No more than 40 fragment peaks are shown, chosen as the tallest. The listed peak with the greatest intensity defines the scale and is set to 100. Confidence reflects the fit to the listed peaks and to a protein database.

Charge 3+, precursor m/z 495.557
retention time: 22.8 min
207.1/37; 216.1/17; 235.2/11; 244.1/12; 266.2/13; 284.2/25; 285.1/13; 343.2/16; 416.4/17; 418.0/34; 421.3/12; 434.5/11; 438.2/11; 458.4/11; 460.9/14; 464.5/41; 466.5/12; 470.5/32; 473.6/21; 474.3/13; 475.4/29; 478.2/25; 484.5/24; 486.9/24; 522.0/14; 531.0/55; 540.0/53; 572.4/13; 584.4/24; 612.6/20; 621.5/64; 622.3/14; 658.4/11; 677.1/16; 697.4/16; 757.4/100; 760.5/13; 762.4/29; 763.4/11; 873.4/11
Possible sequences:
1) NEYEDHIYHHK 99%
PTMs: none; Elemental formula: C66H89N19O21; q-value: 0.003
Peak annotations:
| m/z | ion |
|---|---|
| 621.5 | y9++ |
| 531.0 | y8-H2O++ |
| 540.0 | y8++ |
| 418.0 | y6++ |
| 475.4 | y7++ |
| 284.2 | y2+ |
| 584.4 | y4+ |
| 216.1 | a2+ |
| 697.4 | y5+ |
| 266.2 | y2-H2O+ |
| 421.3 | y3+ |
| 244.1 | b2+ |

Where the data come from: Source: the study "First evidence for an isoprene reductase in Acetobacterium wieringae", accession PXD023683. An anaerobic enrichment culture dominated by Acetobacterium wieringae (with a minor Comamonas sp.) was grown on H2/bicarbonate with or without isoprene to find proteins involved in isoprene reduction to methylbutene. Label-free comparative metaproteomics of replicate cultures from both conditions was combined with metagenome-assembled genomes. Conditions of this sample: organism: enrichment culture (Acetobacterium wieringae and Comamonas sp.); material: cells; medium: H2/bicarbonate minimal medium; treatment: isoprene; time: 10 days. The proteins underwent trypsin digestion. Spectra were acquired by HCD fragmentation; the instrument was Orbitrap Fusion Lumos. Fragment m/z values are accurate only to about 0.5.